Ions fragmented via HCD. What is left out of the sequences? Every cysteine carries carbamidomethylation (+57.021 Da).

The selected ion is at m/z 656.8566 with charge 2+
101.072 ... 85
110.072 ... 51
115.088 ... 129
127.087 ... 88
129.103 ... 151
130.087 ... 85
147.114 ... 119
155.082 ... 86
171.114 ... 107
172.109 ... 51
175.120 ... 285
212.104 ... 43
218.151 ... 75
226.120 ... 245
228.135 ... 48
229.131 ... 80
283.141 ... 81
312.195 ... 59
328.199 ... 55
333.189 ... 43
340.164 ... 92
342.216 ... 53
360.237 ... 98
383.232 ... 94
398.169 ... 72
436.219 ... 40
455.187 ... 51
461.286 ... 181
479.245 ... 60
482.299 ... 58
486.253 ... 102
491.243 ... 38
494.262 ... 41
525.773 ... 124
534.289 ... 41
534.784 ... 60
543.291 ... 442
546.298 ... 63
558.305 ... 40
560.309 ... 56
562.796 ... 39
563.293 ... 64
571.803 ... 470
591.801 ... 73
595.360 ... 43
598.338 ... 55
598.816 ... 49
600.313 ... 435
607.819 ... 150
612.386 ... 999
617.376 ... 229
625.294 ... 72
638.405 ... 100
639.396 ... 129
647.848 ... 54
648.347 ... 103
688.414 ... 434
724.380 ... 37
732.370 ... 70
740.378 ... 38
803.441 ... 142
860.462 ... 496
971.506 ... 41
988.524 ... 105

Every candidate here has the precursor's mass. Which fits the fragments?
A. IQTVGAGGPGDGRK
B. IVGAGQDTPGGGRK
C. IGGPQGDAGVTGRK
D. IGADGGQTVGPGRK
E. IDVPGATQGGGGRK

C, i.e. IGGPQGDAGVTGRK.

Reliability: confident, 99%
Peak labels: imm. Q = 101.072; GP-CO internal = 127.087; y1-H2O = 129.103; y1-NH3 = 130.087; y1 = 147.114; GP internal = 155.082; b2 = 171.114; GGP internal = 212.104; PQ internal = 226.120; b3 = 228.135; GPQ internal = 283.141; GGPQ internal = 340.164; y3 = 360.237; PQGD internal = 398.169; b5-NH3 = 436.219; y4 = 461.286; y10-NH3 2+ = 486.253; y11-H2O 2+ = 534.289; y11 2+ = 543.291; y12-H2O 2+ = 562.796; y12-NH3 2+ = 563.293; y12 2+ = 571.803; y13-NH3 2+ = 591.801; y13 2+ = 600.313; y6 = 617.376; b7 = 625.294; parent-H2O 2+ = 647.848; parent-NH3 2+ = 648.347; y7 = 688.414; y8 = 803.441; y9 = 860.462; y10 = 988.524